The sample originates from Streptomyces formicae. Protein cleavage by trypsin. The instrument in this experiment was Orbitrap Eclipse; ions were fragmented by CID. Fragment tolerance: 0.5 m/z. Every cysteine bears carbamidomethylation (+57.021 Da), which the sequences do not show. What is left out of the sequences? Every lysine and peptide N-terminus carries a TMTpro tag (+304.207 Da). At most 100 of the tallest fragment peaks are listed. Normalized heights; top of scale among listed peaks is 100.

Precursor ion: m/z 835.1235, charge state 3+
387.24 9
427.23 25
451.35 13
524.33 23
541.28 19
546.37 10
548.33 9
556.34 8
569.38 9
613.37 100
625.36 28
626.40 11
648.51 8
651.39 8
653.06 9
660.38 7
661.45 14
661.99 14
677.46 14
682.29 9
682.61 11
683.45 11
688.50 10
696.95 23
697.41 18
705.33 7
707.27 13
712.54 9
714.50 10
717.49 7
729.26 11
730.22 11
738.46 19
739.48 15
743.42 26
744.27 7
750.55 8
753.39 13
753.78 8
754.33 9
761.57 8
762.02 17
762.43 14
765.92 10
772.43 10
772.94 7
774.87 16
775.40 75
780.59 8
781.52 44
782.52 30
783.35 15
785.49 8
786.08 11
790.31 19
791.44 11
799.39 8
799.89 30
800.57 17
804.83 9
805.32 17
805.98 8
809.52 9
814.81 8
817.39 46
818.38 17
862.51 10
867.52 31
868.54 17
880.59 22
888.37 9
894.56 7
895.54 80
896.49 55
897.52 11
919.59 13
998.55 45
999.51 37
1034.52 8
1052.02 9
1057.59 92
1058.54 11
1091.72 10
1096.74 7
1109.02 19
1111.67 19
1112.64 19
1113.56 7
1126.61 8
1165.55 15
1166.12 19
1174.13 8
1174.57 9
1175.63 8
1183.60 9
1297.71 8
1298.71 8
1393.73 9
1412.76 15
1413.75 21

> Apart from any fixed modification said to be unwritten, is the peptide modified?
None.

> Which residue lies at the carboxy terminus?
It is arginine (R).

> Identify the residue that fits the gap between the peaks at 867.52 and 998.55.
Gap 131.03: methionine (M), residue mass 131.04.

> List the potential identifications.
YTLVNPVDDALMEITHVLR
Probability correct: 99%

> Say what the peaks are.
387.24 (y3); 524.33 (y4); 556.34 (y9++); 569.38 (b2); 625.36 (y5); 626.40 (y5 M+1); 661.45 (b9++); 696.95 (b10++); 738.46 (y6); 753.39 (b11++); 781.52 (b4); 867.52 (y7); 868.54 (y7 M+1); 895.54 (b5); 896.49 (b5 M+1); 998.55 (y8); 1091.72 (b7); 1111.67 (y9); 1297.71 (y11); 1298.71 (y11 M+1); 1412.76 (y12)

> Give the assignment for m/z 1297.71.
m/z 1297.71 represents y11, namely the last 11 residues (DALMEITHVLR), charge 1+.

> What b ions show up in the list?
b2, b4, b5, b7, b9, b10 and b11.

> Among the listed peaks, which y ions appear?
y3, y4, y5, y6, y7, y8, y9, y11 and y12.